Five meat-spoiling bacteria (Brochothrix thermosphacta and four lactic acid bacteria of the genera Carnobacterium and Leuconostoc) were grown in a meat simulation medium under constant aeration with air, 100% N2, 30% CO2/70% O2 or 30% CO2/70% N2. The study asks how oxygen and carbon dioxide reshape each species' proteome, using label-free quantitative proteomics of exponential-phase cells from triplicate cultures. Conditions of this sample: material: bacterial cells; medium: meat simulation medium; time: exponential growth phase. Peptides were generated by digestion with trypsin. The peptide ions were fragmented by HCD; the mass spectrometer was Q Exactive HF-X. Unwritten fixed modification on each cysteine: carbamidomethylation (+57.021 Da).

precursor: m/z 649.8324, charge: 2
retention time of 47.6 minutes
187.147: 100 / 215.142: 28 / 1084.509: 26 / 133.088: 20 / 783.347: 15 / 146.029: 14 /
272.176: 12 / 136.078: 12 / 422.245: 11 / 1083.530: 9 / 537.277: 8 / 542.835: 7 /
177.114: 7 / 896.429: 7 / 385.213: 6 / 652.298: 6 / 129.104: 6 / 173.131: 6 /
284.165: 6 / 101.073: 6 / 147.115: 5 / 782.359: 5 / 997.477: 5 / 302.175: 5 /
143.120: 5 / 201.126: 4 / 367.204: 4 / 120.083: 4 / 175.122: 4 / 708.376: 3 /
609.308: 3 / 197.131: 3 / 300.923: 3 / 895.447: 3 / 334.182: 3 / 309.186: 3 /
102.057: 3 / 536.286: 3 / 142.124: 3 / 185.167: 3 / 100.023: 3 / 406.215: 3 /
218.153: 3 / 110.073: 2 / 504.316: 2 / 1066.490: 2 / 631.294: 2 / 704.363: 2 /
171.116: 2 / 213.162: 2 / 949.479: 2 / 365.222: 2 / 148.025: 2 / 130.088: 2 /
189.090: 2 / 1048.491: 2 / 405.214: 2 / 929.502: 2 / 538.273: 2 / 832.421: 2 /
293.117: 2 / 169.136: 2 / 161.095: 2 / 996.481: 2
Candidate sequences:
* TISTIMDN(+0.98)GFAK - 90%
Precursor error: +21.4 ppm
Precursor neutral mass: 1297.650 Da
What each peak is: imm(F) (120.083); y1-H2O (129.104); y1-NH3 (130.088); y1 (147.115); ST-CO internal (161.095); a2 (187.147); ST internal (189.090); b2-H2O (197.131); y2-NH3 (201.126); b2 (215.142); y2 (218.153); b3-H2O (284.165); b3 (302.175); y3 (365.222); b4-H2O (385.213); y4-NH3 (405.214); y4 (422.245); y5 (537.277); y6 (652.298); y7 (783.347); y8 (896.429); y9 (997.477); y10-H2O (1066.490); y10 (1084.509)